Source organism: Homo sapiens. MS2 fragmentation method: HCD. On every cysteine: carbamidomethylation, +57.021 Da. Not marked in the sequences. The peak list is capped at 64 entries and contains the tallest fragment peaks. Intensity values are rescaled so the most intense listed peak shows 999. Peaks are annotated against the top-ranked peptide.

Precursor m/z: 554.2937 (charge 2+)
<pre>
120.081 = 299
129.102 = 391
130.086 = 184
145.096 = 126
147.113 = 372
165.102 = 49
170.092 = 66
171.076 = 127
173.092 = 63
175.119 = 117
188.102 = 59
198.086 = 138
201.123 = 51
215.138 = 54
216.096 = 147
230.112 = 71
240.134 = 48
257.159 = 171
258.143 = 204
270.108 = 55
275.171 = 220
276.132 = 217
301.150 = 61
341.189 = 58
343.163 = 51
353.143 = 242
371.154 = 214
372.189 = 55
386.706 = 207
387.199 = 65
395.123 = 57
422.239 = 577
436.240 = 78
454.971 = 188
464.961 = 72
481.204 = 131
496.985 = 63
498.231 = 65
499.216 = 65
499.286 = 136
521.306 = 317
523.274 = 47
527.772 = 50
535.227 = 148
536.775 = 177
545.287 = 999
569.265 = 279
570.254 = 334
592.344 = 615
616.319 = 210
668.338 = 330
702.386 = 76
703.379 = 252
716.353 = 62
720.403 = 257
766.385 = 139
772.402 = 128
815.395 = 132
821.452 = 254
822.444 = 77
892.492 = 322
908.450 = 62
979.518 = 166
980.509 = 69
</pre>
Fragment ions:
147.113	y1
275.171	y2
422.239	y3
521.306	y4
592.344	y5
720.403	y6
821.452	y7
892.492	y8
979.518	y9
216.096	b2
129.102	y1-H2O
130.086	y1-NH3
257.159	y2-H2O
258.143	y2-NH3
703.379	y6-NH3
198.086	b2-H2O
270.108	b3-NH3
371.154	b4-NH3
498.231	b5-H2O
499.216	b5-NH3
569.265	b6-H2O
570.254	b6-NH3
668.338	b7-H2O
188.102	a2
545.287	p-H2O 2+
145.096	AT-CO internal
173.092	AT internal
230.112	TQ internal
276.132	FQ internal
301.150	ATQ internal
372.189	ATQA internal
120.081	imm(F)
Proposed sequence: QSATQAVFQK [99%]
Mass error: +0.7 ppm; Share of listed intensity explained: 71%; Bonds covered: 9 of 9; Species: Homo sapiens; Precursor neutral mass: 1106.573 Da